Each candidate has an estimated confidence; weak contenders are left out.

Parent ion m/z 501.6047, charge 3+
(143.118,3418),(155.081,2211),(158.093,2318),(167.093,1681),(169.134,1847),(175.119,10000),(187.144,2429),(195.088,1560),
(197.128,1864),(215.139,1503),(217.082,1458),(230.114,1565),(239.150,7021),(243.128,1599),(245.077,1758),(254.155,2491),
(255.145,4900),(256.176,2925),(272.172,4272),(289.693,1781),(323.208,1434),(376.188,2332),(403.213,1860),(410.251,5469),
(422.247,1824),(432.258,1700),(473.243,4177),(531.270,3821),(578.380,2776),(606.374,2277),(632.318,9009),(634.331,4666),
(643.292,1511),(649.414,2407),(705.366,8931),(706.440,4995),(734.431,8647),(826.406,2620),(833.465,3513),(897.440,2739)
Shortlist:
1. VRPGPVAGHTQMPR | 0.99
Modified residues: none
Molecular formula: C64H107N23O17S
Theoretical neutral mass: 1501.7936 Da
Explained intensity: 67%
Protein match: Protein transport protein Sec31A (SEC31A, F6Q3I9)
Observed mass: 1501.792 Da
Order taken from the database: V1-R2, P3-G4
Ions assigned: 155.08: PG internal; 158.09: y1-NH3; 167.09: GH-CO internal; 169.13: PV-CO internal; 175.12: y1; 195.09: GH internal; 197.13: PV internal; 230.11: TQ internal; 239.15: b2-NH3; 254.16: b5(2+); 255.15: y2-NH3; 256.18: b2; 272.17: y2; 376.19: y6-H2O(2+); 403.21: y3; 410.25: b4; 531.27: y4; 578.38: a6; 606.37: b6; 632.32: y5; 706.44: a8; 734.43: b8; 826.41: y7; 897.44: y8

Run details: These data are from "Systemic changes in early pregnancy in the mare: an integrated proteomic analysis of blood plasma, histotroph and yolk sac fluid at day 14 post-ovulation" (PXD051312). The origin of the sample is Equus caballus. The study examines systemic proteome changes in early equine pregnancy by comparing blood plasma from pregnant and non-pregnant Thoroughbred mares at day 14 after ovulation. Plasma results were aligned with proteomes of uterine fluid (histotroph) and conceptus yolk sac fluid from 14-day pregnant mares. enzyme=trypsin. These are HCD spectra.